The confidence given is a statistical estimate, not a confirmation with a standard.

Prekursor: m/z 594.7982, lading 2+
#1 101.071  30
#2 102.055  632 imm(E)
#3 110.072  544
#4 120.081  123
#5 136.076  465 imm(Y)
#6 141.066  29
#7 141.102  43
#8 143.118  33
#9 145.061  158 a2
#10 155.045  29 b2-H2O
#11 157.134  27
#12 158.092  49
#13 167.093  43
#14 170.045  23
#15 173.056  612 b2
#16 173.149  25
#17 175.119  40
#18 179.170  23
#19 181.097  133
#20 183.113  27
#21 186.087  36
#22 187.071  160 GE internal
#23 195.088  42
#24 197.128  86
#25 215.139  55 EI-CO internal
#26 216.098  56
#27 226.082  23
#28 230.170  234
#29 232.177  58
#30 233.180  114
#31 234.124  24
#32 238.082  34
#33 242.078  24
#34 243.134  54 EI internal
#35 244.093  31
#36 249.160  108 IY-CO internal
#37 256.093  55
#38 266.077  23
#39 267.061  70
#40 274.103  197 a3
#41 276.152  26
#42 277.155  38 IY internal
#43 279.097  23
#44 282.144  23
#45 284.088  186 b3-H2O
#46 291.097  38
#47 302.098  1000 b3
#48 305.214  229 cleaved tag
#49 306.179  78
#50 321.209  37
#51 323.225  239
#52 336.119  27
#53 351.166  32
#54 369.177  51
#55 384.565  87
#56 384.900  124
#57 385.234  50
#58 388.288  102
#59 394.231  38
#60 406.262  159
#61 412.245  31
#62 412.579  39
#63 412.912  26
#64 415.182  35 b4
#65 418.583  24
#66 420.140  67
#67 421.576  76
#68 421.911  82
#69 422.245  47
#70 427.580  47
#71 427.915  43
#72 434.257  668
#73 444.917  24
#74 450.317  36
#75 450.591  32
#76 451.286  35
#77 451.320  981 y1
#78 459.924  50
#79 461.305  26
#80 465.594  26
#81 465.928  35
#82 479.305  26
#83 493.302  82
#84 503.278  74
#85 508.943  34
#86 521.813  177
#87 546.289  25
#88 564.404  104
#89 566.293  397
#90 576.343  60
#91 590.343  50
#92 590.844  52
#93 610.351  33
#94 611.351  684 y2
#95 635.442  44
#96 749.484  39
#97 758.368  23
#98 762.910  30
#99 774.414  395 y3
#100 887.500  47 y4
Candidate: DGEIYC(cam)K(tmtpro) (95%)
Elemental formula: C45[13C]7H82N10[15N]2O17S
Calculated monoisotopic mass: 1187.5817 Da
Error: +0.1 ppm
Share of listed intensity explained: 51%
Backbone bonds with an ion: 5 of 6
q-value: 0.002
Residues whose order the peaks leave open: D1-G2

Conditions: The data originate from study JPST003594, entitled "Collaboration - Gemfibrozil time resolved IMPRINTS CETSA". Species sampled: Homo sapiens. PC3 cells treated with gemfibrozil or DMSO, heat-challenged at several temperatures, soluble proteins digested, TMT16 labelled and pooled per temperature, fractionated offline, analysed on a Q Exactive. Sample details: strain: PC3; fraction: 18. Enzyme used for proteolysis: trypsin. Spectra were acquired by HCD fragmentation; the instrument was Q Exactive.